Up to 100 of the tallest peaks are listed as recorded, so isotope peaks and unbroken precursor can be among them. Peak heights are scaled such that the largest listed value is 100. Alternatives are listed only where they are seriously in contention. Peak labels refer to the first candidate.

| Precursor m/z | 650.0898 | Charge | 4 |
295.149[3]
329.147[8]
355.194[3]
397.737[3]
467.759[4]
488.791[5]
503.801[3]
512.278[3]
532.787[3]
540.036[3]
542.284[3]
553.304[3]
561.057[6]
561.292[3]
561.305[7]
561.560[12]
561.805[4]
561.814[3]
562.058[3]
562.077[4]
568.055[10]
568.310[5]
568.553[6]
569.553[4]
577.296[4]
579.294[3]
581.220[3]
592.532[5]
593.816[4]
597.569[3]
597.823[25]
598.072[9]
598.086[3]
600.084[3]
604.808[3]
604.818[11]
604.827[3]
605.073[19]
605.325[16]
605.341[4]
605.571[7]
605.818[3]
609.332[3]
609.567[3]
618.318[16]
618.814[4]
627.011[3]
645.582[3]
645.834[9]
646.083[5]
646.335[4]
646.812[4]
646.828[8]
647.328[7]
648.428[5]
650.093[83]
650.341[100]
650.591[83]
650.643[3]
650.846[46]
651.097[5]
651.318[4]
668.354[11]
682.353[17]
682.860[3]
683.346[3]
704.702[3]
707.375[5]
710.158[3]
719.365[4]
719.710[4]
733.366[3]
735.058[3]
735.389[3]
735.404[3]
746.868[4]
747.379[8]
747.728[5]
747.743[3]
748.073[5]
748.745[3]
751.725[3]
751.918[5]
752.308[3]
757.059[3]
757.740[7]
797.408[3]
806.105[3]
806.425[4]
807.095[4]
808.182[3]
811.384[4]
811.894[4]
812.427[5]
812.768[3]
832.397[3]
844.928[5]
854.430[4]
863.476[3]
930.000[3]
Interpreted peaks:
- y2 +FY, 329.147
- y4 +HI, 579.294
- y5 +R, 735.404
- y6 +K, 863.476
- y7++ +I, 488.791
- y8++ +E, 553.304
- b6++, 355.194
- b10++, 512.278
- b12++ +PD, 618.318
- b13++ +G, 646.828
- b14++ +A, 682.353
- b15++ +E, 746.868
- b16++ +E, 811.384
- b20+++, 719.365
- b21+++ +I, 757.059
- b22+++ +F, 806.105
- y9-NH3++, 609.332
- precursor-H2O++++, 645.582
- precursor-NH3++++, 645.834
- precursor++++, 650.093
- precursor-NH3++++ iso1, 646.083
- precursor-NH3++++ iso2, 646.335
- b13++ iso1, 647.328
- precursor++++ iso1, 650.341
- precursor++++ iso2, 650.591
- precursor++++ iso3, 650.846
- b14++ iso1, 682.860
Rank 1: RNPANRLGSGPDGAEEIKRHIFY
Estimated probability: 0.99
Other possibilities: -
Share of listed intensity explained: 54%
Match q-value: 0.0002
Protein match: Ribosomal protein S6 kinase alpha-1 (Rps6ka1, P18653)
Protein positions: 288-310
Protein's organism: Mus musculus
Residues the ladder does not order: R1-R6, L7-G10, P11-D12

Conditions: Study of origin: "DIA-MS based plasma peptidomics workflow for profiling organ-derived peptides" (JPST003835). The sample is from Mus musculus. Sample conditions: material: cerebellum; extract: endogenous peptide extract. Proteolytic digestion was not part of the sample preparation. Instrument for these spectra: timsTOF HT.